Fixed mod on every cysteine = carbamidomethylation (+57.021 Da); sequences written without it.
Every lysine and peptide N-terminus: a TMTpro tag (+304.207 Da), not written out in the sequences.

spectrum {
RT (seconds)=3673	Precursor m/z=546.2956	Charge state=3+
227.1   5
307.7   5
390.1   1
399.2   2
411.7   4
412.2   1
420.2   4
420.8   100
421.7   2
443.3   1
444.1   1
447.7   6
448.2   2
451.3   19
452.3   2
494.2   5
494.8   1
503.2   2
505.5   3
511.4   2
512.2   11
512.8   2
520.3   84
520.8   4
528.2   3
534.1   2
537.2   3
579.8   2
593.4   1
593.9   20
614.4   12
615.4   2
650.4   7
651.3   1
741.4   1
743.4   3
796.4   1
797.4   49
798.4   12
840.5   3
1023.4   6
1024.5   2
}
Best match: SEEFPEYK, probability 0.99
Modifications: only the fixed ones | Theoretical neutral mass: 1635.8641 Da | Cleavages seen: 5 of 7 | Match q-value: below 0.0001 | Species: Streptomyces formicae | Precursor neutral mass: 1635.865 Da | Order taken from the database: S1-E3
Explained peaks: y2^2 (307.7) | y4-18^2 (411.7) | y4^2 (420.8) | b5^2 (447.7) | y1 (451.3) | y1 13C (452.3) | y5^2 (494.2) | b6^2 (512.2) | b7^2 (593.9) | y2 (614.4) | y2 13C (615.4) | b3 (650.4) | b3 13C (651.3) | y3 (743.4) | b4 (797.4) | b4 13C (798.4) | y4 (840.5) | b6 (1023.4) | b6 13C (1024.5)

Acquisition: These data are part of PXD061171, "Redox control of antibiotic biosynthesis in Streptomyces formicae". Sample: Streptomyces formicae. Experimental condition: material: whole-cell biomass; medium: SFM agar; time: 5 days growth. Proteins were subjected to digestion with trypsin. Instrument: Orbitrap Eclipse, CID. Fragment masses are of low resolution, good to about 0.5 m/z.